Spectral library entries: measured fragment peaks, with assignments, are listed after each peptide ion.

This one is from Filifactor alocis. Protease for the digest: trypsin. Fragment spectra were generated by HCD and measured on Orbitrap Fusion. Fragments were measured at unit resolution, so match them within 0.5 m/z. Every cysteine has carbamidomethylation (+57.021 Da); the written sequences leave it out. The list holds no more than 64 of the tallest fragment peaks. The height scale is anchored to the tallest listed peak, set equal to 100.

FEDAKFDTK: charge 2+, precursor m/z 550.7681
-----
    147.07 (23) = y1
    186.06 (8)
    221.05 (40)
    230.12 (13) = y2-H2O
    231.06 (6)
    248.08 (100) = y2
    249.02 (81)
    250.01 (8)
    262.21 (5)
    277.11 (28) = b2
    315.11 (4)
    316.10 (5)
    363.23 (10) = y3
    367.49 (5)
    369.57 (8)
    381.71 (6)
    391.22 (9)
    392.14 (23) = b3
    402.34 (5)
    403.70 (5)
    412.69 (14) = y7(2+)
    425.26 (8)
    428.95 (4)
    444.16 (5)
    460.04 (6)
    462.16 (19)
    463.12 (9)
    468.28 (14) = y8-H2O(2+)
    477.21 (13) = y8(2+)
    510.31 (19) = y4
    511.28 (6) = y4 iso1
    533.08 (5)
    540.16 (6)
    541.70 (7) = precursor-H2O(2+)
    542.50 (8)
    570.42 (13)
    573.05 (5)
    577.25 (17)
    591.22 (6) = b5
    611.25 (7)
    620.34 (4) = y5-H2O
    638.38 (11) = y5
    660.35 (4)
    678.19 (7)
    688.23 (4)
    691.56 (4)
    706.31 (6)
    709.35 (18) = y6
    710.28 (8) = y6 iso1
    738.35 (6) = b6
    739.33 (6)
    806.36 (9) = y7-H2O
    807.43 (4)
    824.33 (76) = y7
    825.29 (37) = y7 iso1
    835.23 (4) = b7-H2O
    836.28 (4)
    853.30 (59) = b7
    854.29 (27) = b7 iso1
    935.42 (7) = y8-H2O
    936.45 (5)
    953.31 (23) = y8
    954.40 (16) = b8
    955.37 (4) = b8 iso1
-----
How sure: 99%

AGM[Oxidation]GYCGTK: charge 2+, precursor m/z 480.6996
-----
    147.10 (10) = y1
    222.98 (11)
    248.32 (11)
    276.09 (19) = b3
    305.13 (27) = y3
    331.79 (10)
    332.82 (13)
    334.99 (10)
    340.22 (13)
    347.05 (10)
    347.96 (14)
    348.86 (15)
    351.10 (15)
    352.40 (11)
    365.55 (12)
    366.79 (13)
    372.06 (11)
    373.08 (12)
    374.25 (13)
    375.23 (22)
    376.39 (24)
    378.79 (13)
    383.70 (21)
    384.86 (80)
    386.90 (14)
    387.85 (12)
    388.78 (10)
    389.89 (13)
    390.68 (17)
    395.36 (13)
    400.00 (12)
    400.95 (15)
    401.64 (11)
    402.65 (14)
    404.72 (13)
    405.87 (17)
    406.86 (12)
    407.81 (17)
    408.87 (12)
    413.14 (29)
    413.83 (11)
    416.50 (26)
    417.42 (21)
    420.82 (12)
    426.81 (14)
    431.85 (13)
    434.10 (27)
    435.01 (13)
    435.93 (11)
    439.63 (40)
    441.55 (9)
    443.92 (20)
    444.95 (39)
    446.21 (13)
    448.63 (50)
    461.87 (14)
    462.84 (47)
    465.19 (68) = y4
    466.17 (10) = y4 iso1
    496.90 (10)
    628.22 (13) = y5
    685.20 (100) = y6
    686.25 (30) = y6 iso1
    768.33 (10)
-----
How sure: 99%

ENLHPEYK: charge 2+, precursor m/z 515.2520
-----
    147.09 (17) = y1
    181.09 (7)
    226.13 (15) = b2-H2O
    227.09 (10)
    244.07 (24) = b2
    292.22 (5) = y2-H2O
    310.10 (60) = y2
    310.92 (12)
    331.22 (4)
    344.02 (16)
    346.20 (5)
    357.07 (5) = b3
    365.12 (5)
    374.72 (5)
    380.93 (6)
    383.05 (10)
    385.33 (5)
    390.01 (14)
    392.34 (5)
    393.54 (8)
    396.93 (8)
    398.82 (11)
    406.91 (5)
    409.40 (6)
    416.23 (6)
    420.22 (5)
    421.27 (6) = y3-H2O
    424.49 (5)
    428.12 (5)
    429.92 (10)
    431.26 (7)
    442.97 (10)
    448.24 (36)
    449.12 (12)
    450.58 (7)
    456.28 (6)
    466.16 (9)
    467.04 (8)
    470.09 (33)
    475.28 (6)
    476.22 (30) = b4-H2O
    477.14 (5)
    485.87 (6)
    494.20 (18) = b4
    495.09 (5) = b4 iso1
    497.49 (7)
    500.07 (8)
    506.41 (67) = precursor-H2O(2+)
    511.99 (8)
    536.25 (100) = y4
    537.35 (24) = y4 iso1
    655.26 (18) = y5-H2O
    673.22 (21) = y5
    674.20 (8) = y5 iso1
    702.19 (13)
    703.17 (4)
    720.32 (10) = b6
    729.78 (7)
    786.31 (5) = y6
    787.39 (4)
    837.23 (5)
    866.41 (5) = b7-NH3
    883.35 (6) = b7
    911.46 (6)
-----
How sure: 99%